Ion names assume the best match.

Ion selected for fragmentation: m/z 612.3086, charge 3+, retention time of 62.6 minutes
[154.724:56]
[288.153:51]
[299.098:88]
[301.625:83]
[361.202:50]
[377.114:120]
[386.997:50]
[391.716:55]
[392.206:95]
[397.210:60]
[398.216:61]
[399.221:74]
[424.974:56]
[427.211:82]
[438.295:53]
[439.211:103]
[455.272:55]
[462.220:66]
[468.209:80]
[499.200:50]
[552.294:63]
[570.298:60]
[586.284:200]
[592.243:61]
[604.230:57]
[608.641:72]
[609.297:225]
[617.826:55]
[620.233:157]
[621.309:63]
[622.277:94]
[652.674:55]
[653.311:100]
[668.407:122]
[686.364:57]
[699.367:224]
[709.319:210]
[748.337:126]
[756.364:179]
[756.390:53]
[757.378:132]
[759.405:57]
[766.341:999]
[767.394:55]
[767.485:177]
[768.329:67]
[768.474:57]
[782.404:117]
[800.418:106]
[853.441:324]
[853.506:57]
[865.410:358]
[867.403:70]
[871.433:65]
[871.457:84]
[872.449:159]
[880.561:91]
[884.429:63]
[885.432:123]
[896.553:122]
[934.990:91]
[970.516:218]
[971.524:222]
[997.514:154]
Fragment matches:
361.20	y3 +DVK
622.28	y5 +TC(+57.02)
709.32	y6 +S
766.34	y7 +G
865.41	y8 +V
767.39	y14^2+
439.21	b3 +(+57.02)-MLH
586.28	b4 +F
699.37	b5 +L
800.42	b6 +T
871.46	b7 +A
970.52	b8 +V
748.34	y7-H2O
782.40	b6-H2O
853.44	b7-H2O
377.11	TC(+57.02)D internal
971.52	b8 M+1
Proposed sequence: (+57.02)-MLHFLTAVVGSTC(+57.02)DVK
Confidence in the match: 0.55
Competing matches: MLH(+57.02)FLTAVVGSTC(+57.02)DVK - 0.10; M(+57.02)LHFLTAVVGSTC(+57.02)DVK - 0.05
Observed mass: 1833.904 Da

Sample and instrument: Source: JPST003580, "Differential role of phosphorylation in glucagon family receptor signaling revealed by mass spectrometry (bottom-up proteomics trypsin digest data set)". Biological source: Homo sapiens. Sample details: strain: FreeStyle 293-F; material: cells; treatment: biotinylated GCGR agonist; dose: 1 µM; time: 10 min. Proteins were digested with trypsin.